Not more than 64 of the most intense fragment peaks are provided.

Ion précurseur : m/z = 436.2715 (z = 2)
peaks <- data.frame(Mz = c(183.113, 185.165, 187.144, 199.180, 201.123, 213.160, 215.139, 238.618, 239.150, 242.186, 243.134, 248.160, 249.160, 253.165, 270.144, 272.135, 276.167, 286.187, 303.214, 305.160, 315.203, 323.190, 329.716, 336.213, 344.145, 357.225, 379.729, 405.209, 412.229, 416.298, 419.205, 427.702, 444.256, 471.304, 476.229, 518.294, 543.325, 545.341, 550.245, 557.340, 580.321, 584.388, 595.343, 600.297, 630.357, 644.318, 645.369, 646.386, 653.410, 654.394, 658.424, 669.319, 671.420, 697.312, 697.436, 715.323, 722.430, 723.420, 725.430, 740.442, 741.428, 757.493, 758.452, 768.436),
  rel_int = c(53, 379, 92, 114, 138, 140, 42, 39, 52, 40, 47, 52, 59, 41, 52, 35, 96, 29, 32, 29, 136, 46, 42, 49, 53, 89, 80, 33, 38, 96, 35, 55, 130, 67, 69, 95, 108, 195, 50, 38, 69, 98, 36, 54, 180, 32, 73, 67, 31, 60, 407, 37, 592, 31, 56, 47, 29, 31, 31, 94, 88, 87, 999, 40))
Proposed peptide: LVGEGRLK, very likely, 85%; else anything else, long shot, 15%
PTMs: none; Molecular formula: C38H70N12O11; Calculated mass: 870.5287 Da; Mass error: -0.3 ppm; Matched intensity: 32%; Bond coverage: 4 of 7; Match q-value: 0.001; Source protein: Iron-sulfur cluster-binding protein (CT2146, Q8KAL0); Position in protein: 532-539; Species: Chlorobaculum tepidum; Measured neutral mass: 870.528 Da; Order not fixed by the main ion series: G3-G5, R6-L7
Assigned peaks: 185.17 a2, 213.16 b2, 242.19 a3, 379.73 y7^2, 416.30 y3, 697.44 a7, 725.43 b7, 740.44 y7-18, 741.43 y7-17, 758.45 y7

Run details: This one is from Chlorobaculum tepidum TLS. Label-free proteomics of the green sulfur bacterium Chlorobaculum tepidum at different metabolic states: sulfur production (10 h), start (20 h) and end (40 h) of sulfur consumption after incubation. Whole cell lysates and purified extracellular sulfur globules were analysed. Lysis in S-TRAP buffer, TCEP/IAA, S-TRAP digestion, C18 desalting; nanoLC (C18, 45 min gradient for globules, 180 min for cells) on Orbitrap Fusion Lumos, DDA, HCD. Recorded for this sample: material: whole cell lysate; time: 40 hours post incubation. Proteins were cut into peptides with trypsin. Precursors were fragmented using HCD.